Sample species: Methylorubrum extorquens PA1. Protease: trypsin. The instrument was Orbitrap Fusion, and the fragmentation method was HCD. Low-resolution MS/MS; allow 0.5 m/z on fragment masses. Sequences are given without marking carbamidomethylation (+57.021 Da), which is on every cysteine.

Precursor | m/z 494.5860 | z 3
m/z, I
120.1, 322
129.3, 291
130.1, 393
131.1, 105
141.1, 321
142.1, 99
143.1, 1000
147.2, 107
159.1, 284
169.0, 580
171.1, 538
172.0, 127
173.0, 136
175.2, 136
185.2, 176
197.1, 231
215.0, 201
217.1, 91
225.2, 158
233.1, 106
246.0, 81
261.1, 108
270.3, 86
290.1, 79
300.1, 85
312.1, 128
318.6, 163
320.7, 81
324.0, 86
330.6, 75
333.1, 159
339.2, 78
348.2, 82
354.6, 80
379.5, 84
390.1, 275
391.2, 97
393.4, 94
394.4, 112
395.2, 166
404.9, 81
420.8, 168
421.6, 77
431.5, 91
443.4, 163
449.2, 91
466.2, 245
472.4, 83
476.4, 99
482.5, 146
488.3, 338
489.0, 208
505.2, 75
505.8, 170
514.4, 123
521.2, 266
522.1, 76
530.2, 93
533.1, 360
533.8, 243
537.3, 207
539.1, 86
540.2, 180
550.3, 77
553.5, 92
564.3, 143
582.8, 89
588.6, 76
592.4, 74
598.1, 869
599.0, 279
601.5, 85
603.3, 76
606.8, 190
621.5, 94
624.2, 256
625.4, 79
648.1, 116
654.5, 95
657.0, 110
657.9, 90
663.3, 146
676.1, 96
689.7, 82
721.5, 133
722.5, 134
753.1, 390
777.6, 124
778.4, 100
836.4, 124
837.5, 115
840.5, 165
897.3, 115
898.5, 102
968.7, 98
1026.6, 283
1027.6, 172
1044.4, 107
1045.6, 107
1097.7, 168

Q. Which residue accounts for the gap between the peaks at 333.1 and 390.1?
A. It works out to 57.0, which fits glycine (G) (residue mass 57.0).

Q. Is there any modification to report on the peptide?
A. No, there is none to report.

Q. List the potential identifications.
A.
* GLVPAWSFSFGGEK, 99%

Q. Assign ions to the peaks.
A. 143.1 is a2, 171.1 is b2, 120.1 is Imm-F, 159.1 is Imm-W, 390.1 is y4, 624.2 is y6, 606.8 is y11(2+), 420.8 is b8-H2O(2+) or y8-H2O(2+), 333.1 is y3, 1044.4 is y9, 391.2 is y4 isotope, 339.2 is a4